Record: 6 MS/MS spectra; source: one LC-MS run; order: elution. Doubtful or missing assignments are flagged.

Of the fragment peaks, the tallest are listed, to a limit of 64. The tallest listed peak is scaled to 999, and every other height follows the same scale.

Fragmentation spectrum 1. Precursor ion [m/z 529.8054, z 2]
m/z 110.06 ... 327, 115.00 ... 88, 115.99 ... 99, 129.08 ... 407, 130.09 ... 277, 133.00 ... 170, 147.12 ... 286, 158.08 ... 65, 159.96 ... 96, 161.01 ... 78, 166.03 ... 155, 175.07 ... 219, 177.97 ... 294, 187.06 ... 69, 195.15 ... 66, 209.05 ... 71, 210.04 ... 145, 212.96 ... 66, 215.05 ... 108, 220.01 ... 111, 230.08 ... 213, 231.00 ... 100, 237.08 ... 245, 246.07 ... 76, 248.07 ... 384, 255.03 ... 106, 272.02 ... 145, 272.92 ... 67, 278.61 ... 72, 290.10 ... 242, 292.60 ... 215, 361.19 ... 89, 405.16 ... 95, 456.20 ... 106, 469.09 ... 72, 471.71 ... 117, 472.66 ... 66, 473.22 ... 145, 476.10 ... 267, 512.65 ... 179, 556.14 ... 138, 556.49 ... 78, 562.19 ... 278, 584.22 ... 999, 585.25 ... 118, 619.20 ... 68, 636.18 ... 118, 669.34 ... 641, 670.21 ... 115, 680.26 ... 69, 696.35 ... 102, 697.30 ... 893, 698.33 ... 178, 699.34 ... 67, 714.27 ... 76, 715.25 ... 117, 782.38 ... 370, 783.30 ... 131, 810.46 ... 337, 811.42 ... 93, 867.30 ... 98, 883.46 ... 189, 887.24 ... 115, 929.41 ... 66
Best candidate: DRSPQILTK at M+1
Chance of being right: 99%
Other possibilities: -
Fragment ions:
m/z 110.06 ... 327 = ?, 115.00 ... 88 = ?, 115.99 ... 99 = ?, 129.08 ... 407 = y1-H2O, 130.09 ... 277 = ?, 133.00 ... 170 = ?, 147.12 ... 286 = y1, 158.08 ... 65 = ?, 159.96 ... 96 = ?, 161.01 ... 78 = ?, 166.03 ... 155 = ?, 175.07 ... 219 = ?, 177.97 ... 294 = ?, 187.06 ... 69 = ?, 195.15 ... 66 = ?, 209.05 ... 71 = ?, 210.04 ... 145 = ?, 212.96 ... 66 = ?, 215.05 ... 108 = ?, 220.01 ... 111 = ?, 230.08 ... 213 = y2-H2O, 231.00 ... 100 = ?, 237.08 ... 245 = ?, 246.07 ... 76 = ?, 248.07 ... 384 = y2, 255.03 ... 106 = b2-NH3, 272.02 ... 145 = b2, 272.92 ... 67 = ?, 278.61 ... 72 = ?, 290.10 ... 242 = ?, 292.60 ... 215 = b5++ or y5-H2O++, 361.19 ... 89 = y3, 405.16 ... 95 = ?, 456.20 ... 106 = b4, 469.09 ... 72 = ?, 471.71 ... 117 = y8++, 472.66 ... 66 = ?, 473.22 ... 145 = ?, 476.10 ... 267 = ?, 512.65 ... 179 = ?, 556.14 ... 138 = ?, 556.49 ... 78 = ?, 562.19 ... 278 = ?, 584.22 ... 999 = b5, 585.25 ... 118 = b5 isotope, 619.20 ... 68 = ?, 636.18 ... 118 = ?, 669.34 ... 641 = ?, 670.21 ... 115 = ?, 680.26 ... 69 = b6-NH3, 696.35 ... 102 = ?, 697.30 ... 893 = b6, 698.33 ... 178 = b6 isotope, 699.34 ... 67 = ?, 714.27 ... 76 = ?, 715.25 ... 117 = ?, 782.38 ... 370 = ?, 783.30 ... 131 = ?, 810.46 ... 337 = b7, 811.42 ... 93 = b7 isotope, 867.30 ... 98 = ?, 883.46 ... 189 = a8, 887.24 ... 115 = ?, 929.41 ... 66 = ?

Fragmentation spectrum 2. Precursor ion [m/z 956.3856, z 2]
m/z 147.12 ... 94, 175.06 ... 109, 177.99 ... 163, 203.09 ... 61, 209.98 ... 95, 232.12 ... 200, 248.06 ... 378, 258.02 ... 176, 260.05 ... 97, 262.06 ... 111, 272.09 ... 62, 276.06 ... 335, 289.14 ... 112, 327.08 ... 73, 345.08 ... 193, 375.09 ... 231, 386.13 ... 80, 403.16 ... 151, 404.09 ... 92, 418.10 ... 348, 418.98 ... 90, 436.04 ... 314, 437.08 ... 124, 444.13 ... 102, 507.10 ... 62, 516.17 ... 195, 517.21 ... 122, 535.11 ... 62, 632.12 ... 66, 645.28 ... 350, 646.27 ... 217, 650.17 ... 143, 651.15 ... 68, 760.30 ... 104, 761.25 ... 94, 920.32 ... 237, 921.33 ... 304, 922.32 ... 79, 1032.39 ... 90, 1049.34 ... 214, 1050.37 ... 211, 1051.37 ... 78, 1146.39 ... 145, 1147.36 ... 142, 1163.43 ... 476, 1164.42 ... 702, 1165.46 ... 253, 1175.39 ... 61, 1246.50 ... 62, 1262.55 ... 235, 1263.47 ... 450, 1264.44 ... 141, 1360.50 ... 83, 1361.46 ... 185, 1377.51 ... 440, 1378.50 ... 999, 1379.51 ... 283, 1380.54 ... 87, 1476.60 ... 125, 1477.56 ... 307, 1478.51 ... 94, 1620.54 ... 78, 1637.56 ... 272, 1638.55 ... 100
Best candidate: [+43.0058]-MTC[+57.0215]VDVNEC[+57.0215]DELNNR
Chance of being right: 75%
Other possibilities: -
Fragment ions:
m/z 147.12 ... 94 = a1, 175.06 ... 109 = y1 or b1, 177.99 ... 163 = ?, 203.09 ... 61 = ?, 209.98 ... 95 = ?, 232.12 ... 200 = ?, 248.06 ... 378 = a2, 258.02 ... 176 = b2-H2O, 260.05 ... 97 = ?, 262.06 ... 111 = ?, 272.09 ... 62 = y2-NH3, 276.06 ... 335 = b2, 289.14 ... 112 = y2, 327.08 ... 73 = ?, 345.08 ... 193 = ?, 375.09 ... 231 = ?, 386.13 ... 80 = y3-NH3, 403.16 ... 151 = y3, 404.09 ... 92 = ?, 418.10 ... 348 = b3-H2O, 418.98 ... 90 = b3-H2O isotope, 436.04 ... 314 = b3, 437.08 ... 124 = b3 isotope, 444.13 ... 102 = ?, 507.10 ... 62 = a4, 516.17 ... 195 = y4, 517.21 ... 122 = ?, 535.11 ... 62 = b4, 632.12 ... 66 = b5-H2O, 645.28 ... 350 = y5, 646.27 ... 217 = ?, 650.17 ... 143 = b5, 651.15 ... 68 = b5 isotope, 760.30 ... 104 = y6, 761.25 ... 94 = ?, 920.32 ... 237 = y7, 921.33 ... 304 = ?, 922.32 ... 79 = ?, 1032.39 ... 90 = y8-NH3, 1049.34 ... 214 = y8, 1050.37 ... 211 = ?, 1051.37 ... 78 = ?, 1146.39 ... 145 = y9-NH3, 1147.36 ... 142 = ?, 1163.43 ... 476 = y9, 1164.42 ... 702 = ?, 1165.46 ... 253 = ?, 1175.39 ... 61 = ?, 1246.50 ... 62 = ?, 1262.55 ... 235 = y10, 1263.47 ... 450 = ?, 1264.44 ... 141 = ?, 1360.50 ... 83 = y11-NH3, 1361.46 ... 185 = ?, 1377.51 ... 440 = y11, 1378.50 ... 999 = b11-H2O, 1379.51 ... 283 = b11-H2O isotope, 1380.54 ... 87 = ?, 1476.60 ... 125 = y12, 1477.56 ... 307 = ?, 1478.51 ... 94 = ?, 1620.54 ... 78 = ?, 1637.56 ... 272 = ?, 1638.55 ... 100 = ?

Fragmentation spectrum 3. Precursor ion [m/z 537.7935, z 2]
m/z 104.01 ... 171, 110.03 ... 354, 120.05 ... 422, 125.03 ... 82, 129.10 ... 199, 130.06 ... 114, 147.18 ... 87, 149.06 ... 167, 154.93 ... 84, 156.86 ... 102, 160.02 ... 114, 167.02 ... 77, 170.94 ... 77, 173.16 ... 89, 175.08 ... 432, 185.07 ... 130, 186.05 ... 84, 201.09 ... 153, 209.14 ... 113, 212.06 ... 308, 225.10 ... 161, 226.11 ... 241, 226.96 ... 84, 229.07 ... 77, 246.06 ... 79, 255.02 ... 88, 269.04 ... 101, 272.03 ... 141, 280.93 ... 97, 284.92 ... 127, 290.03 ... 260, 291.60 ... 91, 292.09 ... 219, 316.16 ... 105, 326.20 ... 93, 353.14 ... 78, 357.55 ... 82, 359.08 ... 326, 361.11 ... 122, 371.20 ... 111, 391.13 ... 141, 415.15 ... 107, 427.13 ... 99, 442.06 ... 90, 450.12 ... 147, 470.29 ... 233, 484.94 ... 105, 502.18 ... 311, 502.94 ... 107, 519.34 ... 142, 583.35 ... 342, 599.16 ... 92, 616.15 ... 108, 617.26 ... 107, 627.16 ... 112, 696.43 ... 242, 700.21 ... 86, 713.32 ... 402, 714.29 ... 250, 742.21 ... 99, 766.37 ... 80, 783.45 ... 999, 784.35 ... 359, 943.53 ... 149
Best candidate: MC[+57.0215]SLIVVPR
Chance of being right: 99%
Other possibilities: -
Fragment ions:
m/z 104.01 ... 171 = ?, 110.03 ... 354 = ?, 120.05 ... 422 = ?, 125.03 ... 82 = ?, 129.10 ... 199 = ?, 130.06 ... 114 = ?, 147.18 ... 87 = ?, 149.06 ... 167 = ?, 154.93 ... 84 = ?, 156.86 ... 102 = ?, 160.02 ... 114 = ?, 167.02 ... 77 = ?, 170.94 ... 77 = ?, 173.16 ... 89 = ?, 175.08 ... 432 = y1, 185.07 ... 130 = ?, 186.05 ... 84 = ?, 201.09 ... 153 = ?, 209.14 ... 113 = ?, 212.06 ... 308 = ?, 225.10 ... 161 = ?, 226.11 ... 241 = ?, 226.96 ... 84 = ?, 229.07 ... 77 = ?, 246.06 ... 79 = ?, 255.02 ... 88 = ?, 269.04 ... 101 = ?, 272.03 ... 141 = y2, 280.93 ... 97 = ?, 284.92 ... 127 = ?, 290.03 ... 260 = ?, 291.60 ... 91 = ?, 292.09 ... 219 = b2, 316.16 ... 105 = ?, 326.20 ... 93 = ?, 353.14 ... 78 = y3-H2O, 357.55 ... 82 = ?, 359.08 ... 326 = ?, 361.11 ... 122 = b3-H2O, 371.20 ... 111 = y3, 391.13 ... 141 = ?, 415.15 ... 107 = ?, 427.13 ... 99 = ?, 442.06 ... 90 = ?, 450.12 ... 147 = ?, 470.29 ... 233 = y4, 484.94 ... 105 = ?, 502.18 ... 311 = ?, 502.94 ... 107 = ?, 519.34 ... 142 = ?, 583.35 ... 342 = y5, 599.16 ... 92 = ?, 616.15 ... 108 = ?, 617.26 ... 107 = ?, 627.16 ... 112 = ?, 696.43 ... 242 = y6, 700.21 ... 86 = ?, 713.32 ... 402 = ?, 714.29 ... 250 = ?, 742.21 ... 99 = ?, 766.37 ... 80 = ?, 783.45 ... 999 = y7, 784.35 ... 359 = y7 isotope, 943.53 ... 149 = y8

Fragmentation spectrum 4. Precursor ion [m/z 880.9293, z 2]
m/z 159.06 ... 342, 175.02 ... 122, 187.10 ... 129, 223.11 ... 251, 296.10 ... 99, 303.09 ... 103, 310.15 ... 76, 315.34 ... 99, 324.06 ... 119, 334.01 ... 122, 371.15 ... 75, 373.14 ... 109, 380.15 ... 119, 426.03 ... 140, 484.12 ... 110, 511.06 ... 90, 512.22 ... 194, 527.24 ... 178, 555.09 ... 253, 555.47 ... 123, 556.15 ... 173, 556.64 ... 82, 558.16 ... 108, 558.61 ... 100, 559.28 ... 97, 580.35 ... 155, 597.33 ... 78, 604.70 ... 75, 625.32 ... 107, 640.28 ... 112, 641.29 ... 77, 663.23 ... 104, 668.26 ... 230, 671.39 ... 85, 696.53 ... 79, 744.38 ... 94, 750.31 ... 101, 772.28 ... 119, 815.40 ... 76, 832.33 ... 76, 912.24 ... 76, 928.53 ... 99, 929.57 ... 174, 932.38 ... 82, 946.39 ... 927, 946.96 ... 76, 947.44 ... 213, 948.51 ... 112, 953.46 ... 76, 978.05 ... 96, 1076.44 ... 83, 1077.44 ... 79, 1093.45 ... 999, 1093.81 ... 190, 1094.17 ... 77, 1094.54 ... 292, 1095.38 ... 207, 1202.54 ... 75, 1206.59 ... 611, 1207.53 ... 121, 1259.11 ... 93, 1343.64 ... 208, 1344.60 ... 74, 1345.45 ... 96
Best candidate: [+43.0058]-STWHIFPVSSC[+57.0215]IQR
Chance of being right: 80%
Other possibilities: -
Fragment ions:
m/z 159.06 ... 342 = immonium W, 175.02 ... 122 = y1, 187.10 ... 129 = ?, 223.11 ... 251 = ?, 296.10 ... 99 = ?, 303.09 ... 103 = y2, 310.15 ... 76 = ?, 315.34 ... 99 = ?, 324.06 ... 119 = ?, 334.01 ... 122 = ?, 371.15 ... 75 = ?, 373.14 ... 109 = ?, 380.15 ... 119 = ?, 426.03 ... 140 = ?, 484.12 ... 110 = ?, 511.06 ... 90 = ?, 512.22 ... 194 = ?, 527.24 ... 178 = a4, 555.09 ... 253 = b4, 555.47 ... 123 = ?, 556.15 ... 173 = ?, 556.64 ... 82 = ?, 558.16 ... 108 = y4-H2O, 558.61 ... 100 = ?, 559.28 ... 97 = ?, 580.35 ... 155 = ?, 597.33 ... 78 = ?, 604.70 ... 75 = ?, 625.32 ... 107 = ?, 640.28 ... 112 = a5, 641.29 ... 77 = ?, 663.23 ... 104 = y5, 668.26 ... 230 = b5, 671.39 ... 85 = ?, 696.53 ... 79 = ?, 744.38 ... 94 = ?, 750.31 ... 101 = y6, 772.28 ... 119 = ?, 815.40 ... 76 = b6, 832.33 ... 76 = y7-NH3, 912.24 ... 76 = b7, 928.53 ... 99 = ?, 929.57 ... 174 = ?, 932.38 ... 82 = ?, 946.39 ... 927 = y8, 946.96 ... 76 = ?, 947.44 ... 213 = ?, 948.51 ... 112 = ?, 953.46 ... 76 = ?, 978.05 ... 96 = ?, 1076.44 ... 83 = y9-NH3, 1077.44 ... 79 = ?, 1093.45 ... 999 = y9, 1093.81 ... 190 = ?, 1094.17 ... 77 = ?, 1094.54 ... 292 = ?, 1095.38 ... 207 = ?, 1202.54 ... 75 = ?, 1206.59 ... 611 = y10, 1207.53 ... 121 = y10 isotope, 1259.11 ... 93 = ?, 1343.64 ... 208 = y11, 1344.60 ... 74 = y11 isotope, 1345.45 ... 96 = b11

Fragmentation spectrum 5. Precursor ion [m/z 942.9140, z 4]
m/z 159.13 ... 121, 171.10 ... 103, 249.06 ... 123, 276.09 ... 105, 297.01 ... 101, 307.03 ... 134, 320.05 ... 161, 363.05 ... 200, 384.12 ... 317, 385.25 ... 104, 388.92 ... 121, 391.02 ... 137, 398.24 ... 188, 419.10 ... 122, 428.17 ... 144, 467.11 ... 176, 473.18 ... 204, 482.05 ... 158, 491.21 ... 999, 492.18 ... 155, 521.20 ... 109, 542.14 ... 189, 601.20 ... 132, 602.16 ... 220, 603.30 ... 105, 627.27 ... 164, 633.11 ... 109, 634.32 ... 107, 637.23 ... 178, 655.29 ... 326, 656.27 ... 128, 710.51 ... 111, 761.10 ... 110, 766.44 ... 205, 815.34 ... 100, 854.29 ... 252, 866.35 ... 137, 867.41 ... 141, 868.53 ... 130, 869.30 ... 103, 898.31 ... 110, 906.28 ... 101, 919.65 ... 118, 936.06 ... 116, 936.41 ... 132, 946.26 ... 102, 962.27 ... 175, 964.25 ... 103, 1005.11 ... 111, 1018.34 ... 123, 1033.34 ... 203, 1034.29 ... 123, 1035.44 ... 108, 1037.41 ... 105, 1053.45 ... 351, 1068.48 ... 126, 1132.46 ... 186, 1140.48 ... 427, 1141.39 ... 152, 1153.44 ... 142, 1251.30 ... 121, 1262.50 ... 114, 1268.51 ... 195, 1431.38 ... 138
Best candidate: PSAQTGIC[+57.0215]M[+15.9949]AVEGDNC[+57.0215]VFDGVIYQSGETFQPSC[+57.0215]K
Chance of being right: 90%
Other possibilities: -
Fragment ions:
m/z 159.13 ... 121 = ?, 171.10 ... 103 = ?, 249.06 ... 123 = ?, 276.09 ... 105 = ?, 297.01 ... 101 = ?, 307.03 ... 134 = y2, 320.05 ... 161 = ?, 363.05 ... 200 = ?, 384.12 ... 317 = b4, 385.25 ... 104 = b4 isotope, 388.92 ... 121 = ?, 391.02 ... 137 = ?, 398.24 ... 188 = ?, 419.10 ... 122 = ?, 428.17 ... 144 = ?, 467.11 ... 176 = b5-H2O, 473.18 ... 204 = y4-H2O, 482.05 ... 158 = ?, 491.21 ... 999 = y4, 492.18 ... 155 = y4 isotope, 521.20 ... 109 = ?, 542.14 ... 189 = b6, 601.20 ... 132 = y5-H2O, 602.16 ... 220 = ?, 603.30 ... 105 = ?, 627.27 ... 164 = a7, 633.11 ... 109 = ?, 634.32 ... 107 = ?, 637.23 ... 178 = b7-H2O, 655.29 ... 326 = b7, 656.27 ... 128 = b7 isotope, 710.51 ... 111 = ?, 761.10 ... 110 = ?, 766.44 ... 205 = y6, 815.34 ... 100 = b8, 854.29 ... 252 = ?, 866.35 ... 137 = ?, 867.41 ... 141 = y7, 868.53 ... 130 = ?, 869.30 ... 103 = ?, 898.31 ... 110 = ?, 906.28 ... 101 = ?, 919.65 ... 118 = ?, 936.06 ... 116 = ?, 936.41 ... 132 = ?, 946.26 ... 102 = ?, 962.27 ... 175 = b9, 964.25 ... 103 = ?, 1005.11 ... 111 = ?, 1018.34 ... 123 = ?, 1033.34 ... 203 = b10, 1034.29 ... 123 = b10 isotope, 1035.44 ... 108 = ?, 1037.41 ... 105 = ?, 1053.45 ... 351 = y9, 1068.48 ... 126 = ?, 1132.46 ... 186 = b11, 1140.48 ... 427 = y10, 1141.39 ... 152 = y10 isotope, 1153.44 ... 142 = ?, 1251.30 ... 121 = b23++, 1262.50 ... 114 = ?, 1268.51 ... 195 = y11, 1431.38 ... 138 = ?

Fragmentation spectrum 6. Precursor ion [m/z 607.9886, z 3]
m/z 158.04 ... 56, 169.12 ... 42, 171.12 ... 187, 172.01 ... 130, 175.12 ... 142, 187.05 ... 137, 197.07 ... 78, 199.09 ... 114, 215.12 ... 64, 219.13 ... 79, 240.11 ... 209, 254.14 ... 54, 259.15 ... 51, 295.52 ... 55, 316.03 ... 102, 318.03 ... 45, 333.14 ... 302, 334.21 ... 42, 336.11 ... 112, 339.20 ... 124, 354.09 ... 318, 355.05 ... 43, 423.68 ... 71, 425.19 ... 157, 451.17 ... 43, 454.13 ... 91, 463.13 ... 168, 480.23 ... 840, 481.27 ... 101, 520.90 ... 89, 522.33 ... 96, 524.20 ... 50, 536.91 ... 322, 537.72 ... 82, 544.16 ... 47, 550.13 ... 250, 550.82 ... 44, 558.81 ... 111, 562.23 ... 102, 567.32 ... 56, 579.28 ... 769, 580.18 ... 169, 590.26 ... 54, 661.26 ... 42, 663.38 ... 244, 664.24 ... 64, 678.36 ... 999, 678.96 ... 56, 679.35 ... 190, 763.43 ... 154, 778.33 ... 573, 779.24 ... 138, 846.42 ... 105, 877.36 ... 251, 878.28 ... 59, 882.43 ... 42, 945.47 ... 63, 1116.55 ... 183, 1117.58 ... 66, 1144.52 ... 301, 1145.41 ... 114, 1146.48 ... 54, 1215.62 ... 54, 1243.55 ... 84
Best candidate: SEHPVIDVN[-17.0265]GIVVFGTR
Chance of being right: 85%
Other possibilities: -
Fragment ions:
m/z 158.04 ... 56 = y1-NH3, 169.12 ... 42 = ?, 171.12 ... 187 = ?, 172.01 ... 130 = ?, 175.12 ... 142 = y1, 187.05 ... 137 = ?, 197.07 ... 78 = ?, 199.09 ... 114 = b2-H2O, 215.12 ... 64 = ?, 219.13 ... 79 = ?, 240.11 ... 209 = ?, 254.14 ... 54 = ?, 259.15 ... 51 = y2-NH3, 295.52 ... 55 = ?, 316.03 ... 102 = y3-NH3, 318.03 ... 45 = ?, 333.14 ... 302 = y3, 334.21 ... 42 = ?, 336.11 ... 112 = b3-H2O, 339.20 ... 124 = ?, 354.09 ... 318 = b3, 355.05 ... 43 = b3 isotope, 423.68 ... 71 = ?, 425.19 ... 157 = y8++, 451.17 ... 43 = b4, 454.13 ... 91 = ?, 463.13 ... 168 = y4-NH3, 480.23 ... 840 = y4, 481.27 ... 101 = y4 isotope, 520.90 ... 89 = ?, 522.33 ... 96 = ?, 524.20 ... 50 = ?, 536.91 ... 322 = ?, 537.72 ... 82 = ?, 544.16 ... 47 = ?, 550.13 ... 250 = b5, 550.82 ... 44 = ?, 558.81 ... 111 = ?, 562.23 ... 102 = y5-NH3, 567.32 ... 56 = ?, 579.28 ... 769 = y5, 580.18 ... 169 = ?, 590.26 ... 54 = ?, 661.26 ... 42 = y6-NH3, 663.38 ... 244 = b6, 664.24 ... 64 = b6 isotope, 678.36 ... 999 = y6, 678.96 ... 56 = ?, 679.35 ... 190 = ?, 763.43 ... 154 = ?, 778.33 ... 573 = b7, 779.24 ... 138 = b7 isotope, 846.42 ... 105 = ?, 877.36 ... 251 = b8, 878.28 ... 59 = b8 isotope, 882.43 ... 42 = ?, 945.47 ... 63 = y9, 1116.55 ... 183 = ?, 1117.58 ... 66 = ?, 1144.52 ... 301 = b11, 1145.41 ... 114 = b11 isotope, 1146.48 ... 54 = ?, 1215.62 ... 54 = ?, 1243.55 ... 84 = b12

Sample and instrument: Protease: trypsin. The spectra were recorded with HCD fragmentation. Fragment masses are of low resolution, good to about 0.5 m/z.